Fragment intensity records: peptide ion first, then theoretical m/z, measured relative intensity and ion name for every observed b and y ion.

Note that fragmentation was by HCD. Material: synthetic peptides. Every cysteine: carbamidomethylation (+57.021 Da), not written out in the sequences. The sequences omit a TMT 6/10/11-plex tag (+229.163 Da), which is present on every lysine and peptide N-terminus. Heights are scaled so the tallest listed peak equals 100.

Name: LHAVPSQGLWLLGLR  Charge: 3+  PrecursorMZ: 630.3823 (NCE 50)
175.1190 ... 32 <y1>
240.6602 ... 34 <b2^2+>
276.1788 ... 7 <b3^2+>
288.2030 ... 3 <y2>
325.7130 ... 1 <b4^2+>
343.2543 ... 91 <b1>
345.2245 ... 7 <y3>
458.3085 ... 11 <y4>
480.3132 ... 100 <b2>
551.3503 ... 55 <b3>
571.3926 ... 10 <y5>
650.4187 ... 14 <b4>
757.4719 ... 9 <y6>
870.5560 ... 2 <y7>
927.5775 ... 5 <y8>
1055.6360 ... 2 <y9>
1142.6681 ... 3 <y10>

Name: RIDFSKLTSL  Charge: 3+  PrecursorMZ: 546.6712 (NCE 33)
132.1019 ... 6 <y1>
193.6393 ... 1 <b1^2+>
219.1339 ... 13 <y2>
307.6948 ... 100 <b3^2+>
381.2290 ... 4 <b4^2+>
424.7450 ... 3 <b5^2+>
603.3740 ... 7 <b6^2+>
614.3823 ... 3 <b3>
659.9160 ... 10 <b7^2+>
710.4398 ... 8 <b8^2+>
753.9559 ... 2 <b9^2+>
790.5236 ... 3 <y5>
877.5556 ... 3 <y6>
1024.6240 ... 25 <y7>

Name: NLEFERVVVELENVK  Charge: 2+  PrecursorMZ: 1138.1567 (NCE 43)
344.2131 ... 75 <b1>
376.2757 ... 100 <y1>
457.2972 ... 28 <b2>
475.3441 ... 31 <y2>
586.3398 ... 93 <b3>
589.3871 ... 29 <y3>
707.4350 ... 7 <y10^2+>
718.4297 ... 12 <y4>
722.9035 ... 16 <b10^2+>
733.4082 ... 26 <b4>
779.4456 ... 8 <b11^2+>
831.5137 ... 14 <y5>
843.9669 ... 6 <b12^2+>
862.4508 ... 34 <b5>
900.9883 ... 9 <b13^2+>
960.5563 ... 9 <y6>
1018.5519 ... 12 <b6>

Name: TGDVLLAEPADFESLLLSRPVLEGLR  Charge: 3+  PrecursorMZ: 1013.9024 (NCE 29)
175.1190 ... 27 <y1>
331.2179 ... 14 <b1>
345.2245 ... 44 <y3>
388.2393 ... 5 <b2>
470.2903 ... 2 <y8^2+>
474.2671 ... 3 <y4>
503.2663 ... 98 <b3>
513.8063 ... 2 <y9^2+>
587.3511 ... 3 <y5>
602.3347 ... 30 <b4>
626.8904 ... 3 <y11^2+>
683.4324 ... 2 <y12^2+>
715.4188 ... 44 <b5>
726.9485 ... 27 <y13^2+>
783.4723 ... 25 <y7>
791.4698 ... 2 <y14^2+>
828.5028 ... 44 <b6>
865.0040 ... 94 <y15^2+>
899.5400 ... 32 <b7>
958.0360 ... 2 <y17^2+>
1006.5624 ... 92 <y18^2+>
1026.6055 ... 3 <y9>
1028.5825 ... 88 <b8>
1071.0837 ... 22 <y19^2+>
1106.6023 ... 46 <y20^2+>
1129.1176 ... 12 <b19^2+>
1163.1443 ... 41 <y21^2+>
1196.6724 ... 6 <b10>
1219.6863 ... 33 <y22^2+>
1227.1781 ... 5 <b21^2+>
1269.2205 ... 100 <y23^2+>
1283.7201 ... 6 <b22^2+>
1311.6993 ... 31 <b11>
1326.7340 ... 4 <y24^2+>
1348.2415 ... 37 <b23^2+>
1355.2448 ... 22 <y25^2+>
1376.7522 ... 5 <b24^2+>
1433.2942 ... 18 <b25^2+>
1587.8104 ... 6 <b13>

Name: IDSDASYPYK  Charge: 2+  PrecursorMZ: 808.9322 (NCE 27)
343.2543 ... 42 <b1>
376.2757 ... 47 <y1>
458.2812 ... 90 <b2>
545.3132 ... 9 <b3>
636.3918 ... 100 <y3>
660.3402 ... 96 <b4>
731.3773 ... 24 <b5>
799.4551 ... 79 <y4>
818.4093 ... 38 <b6>
886.4872 ... 24 <y5>
957.5243 ... 73 <y6>
981.4727 ... 69 <b7>
1159.5833 ... 52 <y8>
1241.5887 ... 15 <b9>
1274.6102 ... 21 <y9>